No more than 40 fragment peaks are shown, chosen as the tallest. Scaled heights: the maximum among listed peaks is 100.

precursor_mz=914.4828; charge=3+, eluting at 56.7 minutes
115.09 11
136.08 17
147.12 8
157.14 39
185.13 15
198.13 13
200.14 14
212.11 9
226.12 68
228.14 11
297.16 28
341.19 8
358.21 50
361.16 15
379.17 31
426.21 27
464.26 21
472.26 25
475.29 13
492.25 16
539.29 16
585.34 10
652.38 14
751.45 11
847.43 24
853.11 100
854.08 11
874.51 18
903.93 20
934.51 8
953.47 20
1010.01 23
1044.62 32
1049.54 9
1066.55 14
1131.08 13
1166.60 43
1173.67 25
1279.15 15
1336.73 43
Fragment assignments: 136.08 (immonium Y); 147.12 (y_1+); 157.14 (a_2+); 185.13 (b_2+); 297.16 (internal PQA); 341.19 (y_3-NH3+); 358.21 (y_3+); 426.21 (internal PQAE); 464.26 (b_5-NH3+); 472.26 (y_4+); 539.29 (internal PQAEL); 585.34 (y_5+); 652.38 (internal PQAELL); 853.11 (y_22+++); 903.93 (y_15++); 934.51 (y_8+); 953.47 (y_16++); 1010.01 (y_17++); 1049.54 (y_9+); 1066.55 (y_18++); 1131.08 (y_19++); 1166.60 (y_20++); 1279.15 (y_22++)
Best candidate: ALPQAELLVFENETHDSYVINPNK, probability 90%
PTMs: none | Elemental formula: C123H189N31O40 | Explained intensity: 60% | Cleavages seen: 13 of 23 | Protein: Alpha/beta hydrolase (CNY62_02330, A0A1D2LP73) | Organism: Brochothrix thermosphacta | Neutral mass: 2740.427 Da | Order not fixed by the main ion series: A1-L2, P3-Q4, F10-H15, S17-V19, P22-N23

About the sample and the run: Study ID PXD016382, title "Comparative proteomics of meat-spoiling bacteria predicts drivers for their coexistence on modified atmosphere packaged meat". Cleaved with trypsin. Measured on Q Exactive HF-X (HCD).